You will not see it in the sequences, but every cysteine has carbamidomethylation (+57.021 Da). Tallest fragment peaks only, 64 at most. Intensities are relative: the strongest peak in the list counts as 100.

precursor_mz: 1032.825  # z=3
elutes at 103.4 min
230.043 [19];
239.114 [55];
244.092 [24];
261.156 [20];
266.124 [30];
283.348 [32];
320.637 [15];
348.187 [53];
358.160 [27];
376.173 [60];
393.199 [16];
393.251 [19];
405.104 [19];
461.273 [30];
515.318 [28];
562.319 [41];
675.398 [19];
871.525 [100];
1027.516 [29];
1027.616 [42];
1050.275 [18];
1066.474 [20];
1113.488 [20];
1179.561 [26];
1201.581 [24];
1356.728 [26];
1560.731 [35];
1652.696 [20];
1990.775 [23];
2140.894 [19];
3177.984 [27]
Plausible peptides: {"THHQAVDYNIFEGMECHGVPVITISGGK": "highly likely"}
PTMs: only the fixed ones
Monoisotopic mass: 3095.4593 Da
Matched intensity: 58%
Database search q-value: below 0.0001
Interpreted peaks:
mz,ion
239.114,b2
261.156,y3
266.124,HQ internal
348.187,y4
358.160,b3-H2O
376.173,b3
461.273,y5
562.319,y6
675.398,y7
871.525,y9
1027.616,y11
1066.474,b9
1113.488,b19++
1179.561,b10

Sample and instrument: The biological source of the sample is Dicentrarchus labrax. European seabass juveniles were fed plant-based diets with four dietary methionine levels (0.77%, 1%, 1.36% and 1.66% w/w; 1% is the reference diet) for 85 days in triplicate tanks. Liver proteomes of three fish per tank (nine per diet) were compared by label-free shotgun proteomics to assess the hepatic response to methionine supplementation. Sample details: material: liver; time: 85 days of feeding. Digested with trypsin. MS/MS acquired on Q Exactive.